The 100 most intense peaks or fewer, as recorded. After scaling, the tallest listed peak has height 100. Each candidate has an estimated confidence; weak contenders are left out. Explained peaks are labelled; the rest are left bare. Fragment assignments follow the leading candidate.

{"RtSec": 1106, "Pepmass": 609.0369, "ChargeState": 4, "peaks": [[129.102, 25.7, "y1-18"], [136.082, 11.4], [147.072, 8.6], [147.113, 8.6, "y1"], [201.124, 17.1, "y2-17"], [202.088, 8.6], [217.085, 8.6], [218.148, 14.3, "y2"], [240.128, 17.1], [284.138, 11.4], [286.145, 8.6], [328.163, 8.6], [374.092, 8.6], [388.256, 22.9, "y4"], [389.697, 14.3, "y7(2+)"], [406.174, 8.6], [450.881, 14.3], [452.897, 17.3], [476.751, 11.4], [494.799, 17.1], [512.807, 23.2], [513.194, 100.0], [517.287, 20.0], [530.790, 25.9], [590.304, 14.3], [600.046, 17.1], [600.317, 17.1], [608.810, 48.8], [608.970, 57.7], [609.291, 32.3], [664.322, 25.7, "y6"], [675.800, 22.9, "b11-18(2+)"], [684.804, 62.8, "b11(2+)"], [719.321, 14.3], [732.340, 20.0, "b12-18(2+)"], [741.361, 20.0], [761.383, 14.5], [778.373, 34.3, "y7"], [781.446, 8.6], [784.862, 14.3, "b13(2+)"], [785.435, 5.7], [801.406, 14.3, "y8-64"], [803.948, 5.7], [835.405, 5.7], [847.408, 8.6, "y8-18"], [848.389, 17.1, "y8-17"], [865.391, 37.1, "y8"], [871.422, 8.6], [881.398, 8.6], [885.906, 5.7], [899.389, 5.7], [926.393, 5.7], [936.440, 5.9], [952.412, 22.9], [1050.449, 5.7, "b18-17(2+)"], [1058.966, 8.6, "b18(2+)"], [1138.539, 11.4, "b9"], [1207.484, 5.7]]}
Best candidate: EKSEYKMEIDDLSSNM[Oxidation]EAVAK 65%; alternatively EKSEYKMEIDDLSSNMESVAK 20%
Different peptides fit this precursor.
Neutral mass: 2432.118 Da

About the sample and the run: Sample organism: Dicentrarchus labrax. The study tests how high pressure processing (600 MPa, 25 °C, 5 min) affects the quality and shelf life of European sea bass fillets stored at 2 °C, compared with unprocessed control fillets. Label-free SWATH-MS proteomics was run on pooled myofibrillar and sarcoplasmic protein extracts from control and processed fillets after short-term and long-term storage. Cleavage enzyme: trypsin. Instrument: TripleTOF 5600.